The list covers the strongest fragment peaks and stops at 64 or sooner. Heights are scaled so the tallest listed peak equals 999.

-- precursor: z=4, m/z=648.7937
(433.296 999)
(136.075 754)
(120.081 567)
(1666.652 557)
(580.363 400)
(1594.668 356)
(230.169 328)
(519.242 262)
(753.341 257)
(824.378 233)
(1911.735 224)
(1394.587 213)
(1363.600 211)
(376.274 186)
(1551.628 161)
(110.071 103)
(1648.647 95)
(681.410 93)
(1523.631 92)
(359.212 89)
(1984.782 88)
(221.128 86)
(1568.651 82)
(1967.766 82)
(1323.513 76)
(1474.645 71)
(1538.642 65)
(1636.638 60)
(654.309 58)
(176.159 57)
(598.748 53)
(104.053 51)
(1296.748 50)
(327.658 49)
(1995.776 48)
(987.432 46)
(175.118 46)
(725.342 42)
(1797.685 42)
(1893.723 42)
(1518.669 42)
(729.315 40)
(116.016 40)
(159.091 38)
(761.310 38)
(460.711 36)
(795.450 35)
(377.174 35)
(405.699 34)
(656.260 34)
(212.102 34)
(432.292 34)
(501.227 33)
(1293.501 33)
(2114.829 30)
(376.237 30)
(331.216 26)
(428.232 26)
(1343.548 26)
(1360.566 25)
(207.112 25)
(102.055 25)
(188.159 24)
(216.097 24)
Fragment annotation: 102.06 is Imm-E | 104.05 is Imm-M | 120.08 is Imm-F | 136.08 is Imm-Y | 212.10 is int PN | 216.10 is int NT | 230.17 is whole tag | 331.22 is a1 | 359.21 is b1 | 376.27 is y1 | 433.30 is y2 | 501.23 is b2-H2O | 519.24 is b2 | 580.36 is y3 | 681.41 is y4 | 725.34 is a4 | 753.34 is b4 | 795.45 is y5 | 824.38 is b5 | 987.43 is b6 | 1518.67 is y11 | 1523.63 is a11 | 1551.63 is b11 | 1648.65 is b12-H2O | 1666.65 is b12 | 1797.69 is b13 | 1893.72 is b14-H2O | 1911.74 is b14 | 1995.78 is b15-NH3
Candidate peptides:
* (+229.16)-EC(+57.02)YAAYSPNVEDMNTFGK(+229.16) with a potassium ion in place of a proton (+37.956 Da) (unlocalised) 90%
Organism: Nematostella vectensis | Neutral mass: 2591.146 Da

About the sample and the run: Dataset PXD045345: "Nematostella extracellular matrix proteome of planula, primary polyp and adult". The sample was prepared from Nematostella vectensis. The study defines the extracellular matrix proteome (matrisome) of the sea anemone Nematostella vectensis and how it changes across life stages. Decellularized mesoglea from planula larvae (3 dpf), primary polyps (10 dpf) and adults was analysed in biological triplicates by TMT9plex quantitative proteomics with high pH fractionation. Conditions of this sample: material: decellularized mesoglea (extracellular matrix). Enzyme used for proteolysis: trypsin. Note that the instrument was Q Exactive.